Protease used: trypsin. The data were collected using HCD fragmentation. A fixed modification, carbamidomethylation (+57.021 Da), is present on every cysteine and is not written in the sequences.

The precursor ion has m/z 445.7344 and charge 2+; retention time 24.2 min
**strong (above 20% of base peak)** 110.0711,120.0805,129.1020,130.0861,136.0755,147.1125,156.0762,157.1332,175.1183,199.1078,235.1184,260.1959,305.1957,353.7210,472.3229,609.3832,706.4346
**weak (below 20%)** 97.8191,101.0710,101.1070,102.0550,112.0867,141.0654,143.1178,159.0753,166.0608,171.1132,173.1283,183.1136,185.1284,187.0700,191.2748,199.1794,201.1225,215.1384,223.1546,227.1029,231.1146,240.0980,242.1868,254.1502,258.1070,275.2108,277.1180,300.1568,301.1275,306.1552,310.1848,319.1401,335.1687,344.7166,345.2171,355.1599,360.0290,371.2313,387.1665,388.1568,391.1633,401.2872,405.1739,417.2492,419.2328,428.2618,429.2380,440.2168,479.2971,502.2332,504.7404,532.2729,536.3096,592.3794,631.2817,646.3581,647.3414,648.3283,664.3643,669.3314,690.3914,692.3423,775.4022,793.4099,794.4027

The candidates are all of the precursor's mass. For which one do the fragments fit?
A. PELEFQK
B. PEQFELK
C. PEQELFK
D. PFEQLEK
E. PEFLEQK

B

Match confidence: 0.99
Annotated peaks:
mz,ion
101.0710,immonium Q
101.1070,immonium K
102.0550,immonium E
120.0805,immonium F
129.1020,y1-H2O
130.0861,y1-NH3
147.1125,y1
199.1078,a2
227.1029,b2
242.1868,y2-H2O
260.1959,y2
355.1599,b3
371.2313,y3-H2O
502.2332,b4
536.3096,y4
631.2817,b5
646.3581,y5-H2O
647.3414,y5-NH3
664.3643,y5
775.4022,y6-H2O
793.4099,y6